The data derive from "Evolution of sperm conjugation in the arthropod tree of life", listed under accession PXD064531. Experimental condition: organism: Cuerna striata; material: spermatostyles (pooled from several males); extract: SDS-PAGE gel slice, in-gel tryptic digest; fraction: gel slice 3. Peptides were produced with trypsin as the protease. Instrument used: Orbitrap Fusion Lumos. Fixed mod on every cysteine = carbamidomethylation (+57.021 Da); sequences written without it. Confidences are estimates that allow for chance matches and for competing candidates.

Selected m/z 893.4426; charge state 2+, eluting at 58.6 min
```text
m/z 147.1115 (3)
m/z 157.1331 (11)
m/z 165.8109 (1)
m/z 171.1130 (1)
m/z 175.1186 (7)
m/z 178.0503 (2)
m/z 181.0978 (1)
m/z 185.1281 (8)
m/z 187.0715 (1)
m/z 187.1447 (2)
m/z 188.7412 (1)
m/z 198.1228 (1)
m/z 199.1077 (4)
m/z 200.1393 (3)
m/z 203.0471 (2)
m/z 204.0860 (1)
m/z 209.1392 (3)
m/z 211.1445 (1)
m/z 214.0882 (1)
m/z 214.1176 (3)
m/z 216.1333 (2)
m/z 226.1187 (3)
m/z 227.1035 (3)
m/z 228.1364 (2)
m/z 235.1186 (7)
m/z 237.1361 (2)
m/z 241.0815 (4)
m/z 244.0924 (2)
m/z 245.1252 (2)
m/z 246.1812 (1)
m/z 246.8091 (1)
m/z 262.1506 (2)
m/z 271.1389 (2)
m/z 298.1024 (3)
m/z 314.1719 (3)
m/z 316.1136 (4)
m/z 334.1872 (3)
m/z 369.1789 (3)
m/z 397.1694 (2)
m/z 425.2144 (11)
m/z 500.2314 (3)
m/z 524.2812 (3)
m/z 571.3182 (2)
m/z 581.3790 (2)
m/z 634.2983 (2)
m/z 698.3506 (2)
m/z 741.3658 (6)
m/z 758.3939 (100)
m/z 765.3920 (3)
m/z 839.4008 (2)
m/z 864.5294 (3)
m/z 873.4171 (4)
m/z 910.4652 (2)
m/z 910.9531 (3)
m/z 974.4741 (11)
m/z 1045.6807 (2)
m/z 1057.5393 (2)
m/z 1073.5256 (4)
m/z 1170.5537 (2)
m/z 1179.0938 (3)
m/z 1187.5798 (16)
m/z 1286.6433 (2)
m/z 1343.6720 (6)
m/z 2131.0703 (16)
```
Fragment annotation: 157.1331 a2 | 175.1186 y1 | 185.1281 b2 | 187.0715 EG internal | 209.1392 HV-CO internal | 214.1176 VN internal | 235.1186 PH internal | 237.1361 HV internal | 245.1252 y2-NH3 | 262.1506 y2 | 271.1389 GVN internal | 298.1024 EEG-H2O internal | 314.1719 b3 | 316.1136 EEG internal | 334.1872 PHV internal | 425.2144 y3 | 500.2314 b5 | 524.2812 y4 | 741.3658 y6-NH3 | 758.3939 y6 | 873.4171 y7 | 974.4741 y8 | 1073.5256 y9 | 1170.5537 y10-NH3 | 1187.5798 y10 | 1286.6433 y11 | 1343.6720 y12
Best candidate: AIEEGVNVTDPHVYSR - 0.99
Modified residues: none
Elemental formula: C77H120N22O27
Calculated mass: 1784.8693 Da
Precursor mass error: +0.7 ppm
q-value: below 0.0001
Protein: Queuosine 5'-phosphate N-glycosylase/hydrolase (g.33943, A0A1B6H299)
Residues: 102-117
Observed mass: 1784.871 Da
Order not shown by the fragments: A1-I2, P11-H12